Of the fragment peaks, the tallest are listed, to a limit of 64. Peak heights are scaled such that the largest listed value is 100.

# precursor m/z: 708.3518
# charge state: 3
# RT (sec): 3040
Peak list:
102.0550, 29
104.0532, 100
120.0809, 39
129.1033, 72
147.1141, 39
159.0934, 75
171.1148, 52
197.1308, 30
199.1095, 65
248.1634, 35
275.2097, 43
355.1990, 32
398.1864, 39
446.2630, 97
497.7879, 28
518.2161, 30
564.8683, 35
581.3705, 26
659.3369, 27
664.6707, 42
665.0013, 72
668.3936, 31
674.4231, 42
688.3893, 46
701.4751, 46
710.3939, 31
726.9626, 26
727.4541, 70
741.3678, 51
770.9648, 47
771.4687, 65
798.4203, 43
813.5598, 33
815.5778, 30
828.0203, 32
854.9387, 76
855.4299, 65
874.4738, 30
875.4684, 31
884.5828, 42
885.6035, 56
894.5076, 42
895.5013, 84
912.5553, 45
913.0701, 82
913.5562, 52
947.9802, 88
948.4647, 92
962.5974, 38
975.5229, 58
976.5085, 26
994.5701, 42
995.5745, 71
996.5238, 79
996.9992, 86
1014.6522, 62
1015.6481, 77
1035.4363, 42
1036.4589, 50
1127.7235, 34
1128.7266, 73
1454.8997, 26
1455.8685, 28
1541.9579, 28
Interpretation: MPWNLADNAITWLEPTTK plus a sodium ion in place of a proton (+21.982 Da), site not determined
Est. probability: 90%
Neutral mass: 2122.034 Da
Ions assigned: 102.0550 is imm(E) | 104.0532 is imm(M) | 129.1033 is y1-H2O | 147.1141 is y1 | 159.0934 is imm(W) | 248.1634 is y2 | 398.1864 is internal-PWN | 446.2630 is y4 | 664.6707 is y17^3 | 665.0013 is y17^3 isotope | 688.3893 is y6 | 741.3678 is y13^2 | 854.9387 is y15^2 | 874.4738 is y7 | 947.9802 is y16^2 | 975.5229 is y8 | 1035.4363 is b9

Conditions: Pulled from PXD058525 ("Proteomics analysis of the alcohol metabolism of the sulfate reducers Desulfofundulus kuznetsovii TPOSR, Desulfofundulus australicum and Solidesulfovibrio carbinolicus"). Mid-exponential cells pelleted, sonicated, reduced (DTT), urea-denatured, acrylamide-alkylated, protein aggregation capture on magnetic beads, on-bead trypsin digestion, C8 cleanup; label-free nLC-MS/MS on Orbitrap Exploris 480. Recorded for this sample: material: cells; genotype: wild type; treatment: electron donor: methanol; dose: 20 mM; medium: sulfate basal medium with cobalt and vitamin B12; time: mid-exponential phase. The peptides result from digestion with trypsin. Fragmentation was carried out by HCD, with Orbitrap Exploris 480 as the instrument.